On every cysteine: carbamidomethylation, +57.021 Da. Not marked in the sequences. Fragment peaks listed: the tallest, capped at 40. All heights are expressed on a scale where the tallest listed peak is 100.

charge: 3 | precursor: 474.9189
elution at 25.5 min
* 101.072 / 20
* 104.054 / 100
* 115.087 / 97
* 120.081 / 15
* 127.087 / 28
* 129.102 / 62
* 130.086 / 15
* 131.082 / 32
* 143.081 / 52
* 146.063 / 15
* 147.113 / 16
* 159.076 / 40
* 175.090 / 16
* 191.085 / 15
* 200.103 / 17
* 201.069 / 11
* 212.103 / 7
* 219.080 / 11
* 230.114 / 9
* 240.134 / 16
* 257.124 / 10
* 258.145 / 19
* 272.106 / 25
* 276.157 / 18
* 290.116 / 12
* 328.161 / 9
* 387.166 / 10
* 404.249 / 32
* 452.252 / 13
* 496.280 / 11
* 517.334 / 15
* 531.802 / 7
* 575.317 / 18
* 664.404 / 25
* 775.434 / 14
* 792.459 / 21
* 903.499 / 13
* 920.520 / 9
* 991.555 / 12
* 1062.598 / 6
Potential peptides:
* AAMSAAQQFIKEK, probability 0.99
PTMs: none
Precursor error: +0.8 ppm
Share of listed intensity explained: 91%
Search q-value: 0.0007
Protein: Macrophage-capping protein (LOC106598932, A0A1S3QZ97)
Position in protein: 301-313
Precursor neutral mass: 1421.735 Da
Fragment ions: y(1) 147.113 | y(2) 276.157 | y(3) 404.249 | y(4) 517.334 | y(5) 664.404 | y(6) 792.459 | y(7) 920.520 | y(8) 991.555 | y(8)^2+ 496.280 | y(9) 1062.598 | y(9)^2+ 531.802 | y(10)^2+ 575.317 | b(2) 143.081 | y(1)-H2O 129.102 | y(1)-NH3 130.086 | y(2)-H2O 258.145 | y(6)-NH3 775.434 | y(7)-NH3 903.499 | y(7)-NH3^2+ 452.252 | a(2) 115.087 | int(SA-CO) 131.082 | int(SA) 159.076 | int(MS-CO) 191.085 | int(AQ) 200.103 | int(MS-H2O) 201.069 | int(SAA-H2O) 212.103 | int(MS) 219.080 | int(SAA) 230.114 | int(QQ) 257.124 | int(AMS-H2O) 272.106 | int(AMS) 290.116 | int(AQQ) 328.161 | imm. Q 101.072 | imm. M 104.054 | imm. F 120.081

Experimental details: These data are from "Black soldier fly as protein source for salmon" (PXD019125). Material from Salmo salar was analysed. The proteins underwent trypsin digestion. Recorded with HCD fragmentation (instrument: Q Exactive).